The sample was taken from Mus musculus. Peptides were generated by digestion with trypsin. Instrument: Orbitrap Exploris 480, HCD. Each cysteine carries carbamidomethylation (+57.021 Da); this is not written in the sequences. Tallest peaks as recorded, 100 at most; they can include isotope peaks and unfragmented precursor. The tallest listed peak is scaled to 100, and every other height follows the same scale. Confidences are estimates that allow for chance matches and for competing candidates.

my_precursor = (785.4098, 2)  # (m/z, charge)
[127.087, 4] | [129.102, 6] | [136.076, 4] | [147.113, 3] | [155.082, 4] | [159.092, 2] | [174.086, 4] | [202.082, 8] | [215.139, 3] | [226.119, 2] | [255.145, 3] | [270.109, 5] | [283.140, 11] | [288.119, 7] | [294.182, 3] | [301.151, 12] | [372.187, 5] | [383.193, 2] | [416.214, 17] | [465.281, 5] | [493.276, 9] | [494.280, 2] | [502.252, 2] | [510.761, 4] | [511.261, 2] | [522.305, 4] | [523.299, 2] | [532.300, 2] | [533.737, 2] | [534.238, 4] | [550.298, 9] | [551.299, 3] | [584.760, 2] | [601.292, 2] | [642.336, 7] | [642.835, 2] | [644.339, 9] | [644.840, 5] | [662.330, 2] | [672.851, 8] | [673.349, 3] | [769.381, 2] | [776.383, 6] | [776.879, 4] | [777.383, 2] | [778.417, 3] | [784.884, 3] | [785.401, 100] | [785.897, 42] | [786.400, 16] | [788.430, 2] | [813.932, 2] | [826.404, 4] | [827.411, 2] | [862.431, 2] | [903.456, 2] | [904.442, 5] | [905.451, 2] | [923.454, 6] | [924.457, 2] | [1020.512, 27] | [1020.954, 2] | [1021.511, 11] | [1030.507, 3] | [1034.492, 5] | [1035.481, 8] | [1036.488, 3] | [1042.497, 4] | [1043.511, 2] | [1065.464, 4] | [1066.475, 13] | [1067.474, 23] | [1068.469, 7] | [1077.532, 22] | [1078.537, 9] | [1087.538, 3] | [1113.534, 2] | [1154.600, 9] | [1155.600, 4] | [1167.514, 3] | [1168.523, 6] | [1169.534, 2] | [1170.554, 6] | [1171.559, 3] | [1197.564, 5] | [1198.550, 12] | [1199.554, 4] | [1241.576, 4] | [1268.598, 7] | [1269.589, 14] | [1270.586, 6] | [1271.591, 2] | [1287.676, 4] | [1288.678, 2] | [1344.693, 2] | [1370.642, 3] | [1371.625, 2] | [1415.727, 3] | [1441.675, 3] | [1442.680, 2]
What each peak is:
* 785.401 = precursor^2
* 785.897 = precursor^2 iso1
* 1020.512 = y11
* 1077.532 = y12
* 416.214 = y4
* 786.400 = precursor^2 iso2
* 301.151 = y3-H2O
* 283.140 = b4
* 1021.511 = y11 iso1
* 1078.537 = y12 iso1
* 493.276 = b6
* 550.298 = b7
* 644.339 = y14^2
* 1154.600 = b14
* 672.851 = y15^2
* 923.454 = y10
* 129.102 = y1-H2O
* 644.840 = y14^2 iso1
* 465.281 = a6
* 270.109 = internal-PGD
* 510.761 = y11^2
* 1155.600 = b14 iso1
* 1287.676 = y14
* 155.082 = b2
* 127.087 = a2
* 522.305 = a7
* 826.404 = y9
* 147.113 = y1
* 673.349 = y15^2 iso1
* 1415.727 = y16
* 255.145 = a4
* 551.299 = b7 iso1
* 601.292 = y6
* 924.457 = y10 iso1
* 494.280 = b6 iso1
* 511.261 = y11^2 iso1
* 226.119 = b3
* 827.411 = y9 iso1
* 1344.693 = y15
* 1288.678 = y14 iso1
* 502.252 = y11-NH3^2
* 769.381 = y8
Candidate sequences:
  GPAGPIGPPGPAGQPGDK: secure, 99%
Modified residues: none; Chemical formula: C69H108N20O22; Theoretical neutral mass: 1568.7947 Da; Precursor mass error: +6.6 ppm; Bond coverage: 11 of 17; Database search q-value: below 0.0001; Order taken from the database: G1-P2, P5-I6, P11-A12, G13-Q14, P15-D17
Probable co-eluting peptide: NSVAYMDQQTGNLK/2 at m/z 784.87, with b2 202.082, b4 372.187, y7 788.430, y8 903.456, y9 1034.492, y10 1197.564, y11 1268.598